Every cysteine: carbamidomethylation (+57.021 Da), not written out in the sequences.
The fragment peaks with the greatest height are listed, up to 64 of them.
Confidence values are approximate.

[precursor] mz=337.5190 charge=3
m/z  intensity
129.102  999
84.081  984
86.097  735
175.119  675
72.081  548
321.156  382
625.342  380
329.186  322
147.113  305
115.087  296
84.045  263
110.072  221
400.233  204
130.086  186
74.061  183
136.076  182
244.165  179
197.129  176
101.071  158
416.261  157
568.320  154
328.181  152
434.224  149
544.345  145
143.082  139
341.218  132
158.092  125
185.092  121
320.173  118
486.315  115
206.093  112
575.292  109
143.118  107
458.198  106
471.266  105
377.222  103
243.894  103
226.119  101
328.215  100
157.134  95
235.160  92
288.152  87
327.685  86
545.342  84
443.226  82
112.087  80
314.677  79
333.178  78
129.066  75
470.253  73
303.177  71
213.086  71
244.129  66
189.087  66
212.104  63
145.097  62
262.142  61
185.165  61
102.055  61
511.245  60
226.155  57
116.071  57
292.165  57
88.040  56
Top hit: AADKGPAAGPR
Assignment confidence: confident
Not ruled out: n/a
Chemical formula: C42H71N15O14; Precursor error: +4.6 ppm; Bond coverage: 8 of 10; Species: Homo sapiens; Neutral mass: 1009.535 Da
Peak labels: 84.081 = K-NH3 immonium, 88.040 = D immonium, 112.087 = R-NH3 immonium, 115.087 = a2, 143.082 = b2, 158.092 = y1-NH3, 175.119 = y1, 185.092 = b4-NH3++, 226.119 = GPA internal, 377.222 = y8++, 400.233 = y4, 443.226 = b5, 470.253 = y10++, 471.266 = y5, 568.320 = y6, 625.342 = y7

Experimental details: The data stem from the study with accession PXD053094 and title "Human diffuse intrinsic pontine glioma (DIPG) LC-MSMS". The sample material stems from Homo sapiens. Experimental condition: material: anti-Flag immunoprecipitate from whole-cell lysate; extract: Flag affinity pull-down, SDS-PAGE gel bands. Protease: trypsin. Spectra were recorded on Q Exactive HF using HCD fragmentation.